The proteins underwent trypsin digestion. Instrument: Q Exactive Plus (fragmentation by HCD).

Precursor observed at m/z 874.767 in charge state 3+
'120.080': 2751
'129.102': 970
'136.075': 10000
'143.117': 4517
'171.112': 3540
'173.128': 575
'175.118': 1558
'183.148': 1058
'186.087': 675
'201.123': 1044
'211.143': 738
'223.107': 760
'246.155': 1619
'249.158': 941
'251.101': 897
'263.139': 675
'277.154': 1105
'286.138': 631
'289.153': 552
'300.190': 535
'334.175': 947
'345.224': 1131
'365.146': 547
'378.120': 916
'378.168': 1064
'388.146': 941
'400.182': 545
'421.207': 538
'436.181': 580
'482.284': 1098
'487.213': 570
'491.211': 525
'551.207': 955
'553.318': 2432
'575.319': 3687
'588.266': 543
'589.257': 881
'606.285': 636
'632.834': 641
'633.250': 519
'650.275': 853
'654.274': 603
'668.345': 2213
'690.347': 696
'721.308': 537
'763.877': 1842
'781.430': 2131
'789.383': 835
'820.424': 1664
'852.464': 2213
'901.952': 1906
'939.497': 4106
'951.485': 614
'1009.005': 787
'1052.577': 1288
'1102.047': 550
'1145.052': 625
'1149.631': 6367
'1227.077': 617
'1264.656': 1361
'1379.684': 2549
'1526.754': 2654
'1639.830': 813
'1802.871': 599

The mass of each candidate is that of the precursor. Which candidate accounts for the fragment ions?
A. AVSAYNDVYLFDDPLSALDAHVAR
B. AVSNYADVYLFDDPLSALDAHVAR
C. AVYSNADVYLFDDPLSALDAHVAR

C. The b and y ion matches total 27 for A, 27 for B and 29 for C.

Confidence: confident
What each peak is: {"imm F": 120.080, "imm Y": 136.075, "a2": 143.117, "b2": 171.112, "int(LS-CO)": 173.128, "y1": 175.118, "int(PL-CO)": 183.148, "int(NA)": 186.087, "int(LS)": 201.123, "int(PL)": 211.143, "int(YS-CO)": 223.107, "y2": 246.155, "int(YL-CO)": 249.158, "int(YS)": 251.101, "int(VY)": 263.139, "int(YL)": 277.154, "int(ADV)": 286.138, "b3": 334.175, "y3": 345.224, "int(YSN)": 365.146, "int(SNAD)": 388.146, "int(NADV)": 400.182, "b4": 421.207, "int(YSNA)": 436.181, "y4": 482.284, "int(LFDD)": 491.211, "y5": 553.318, "y11++": 575.319, "b6-NH3": 589.257, "b6": 606.285, "y12++": 632.834, "y6": 668.345, "y13++": 690.347, "b7": 721.308, "y14++": 763.877, "y7": 781.430, "y15++": 820.424, "y8": 852.464, "y16++": 901.952, "y9": 939.497, "y17++": 951.485, "y18++": 1009.005, "y10": 1052.577, "y21++": 1145.052, "y11": 1149.631, "y12": 1264.656, "y13": 1379.684, "y14": 1526.754, "y15": 1639.830}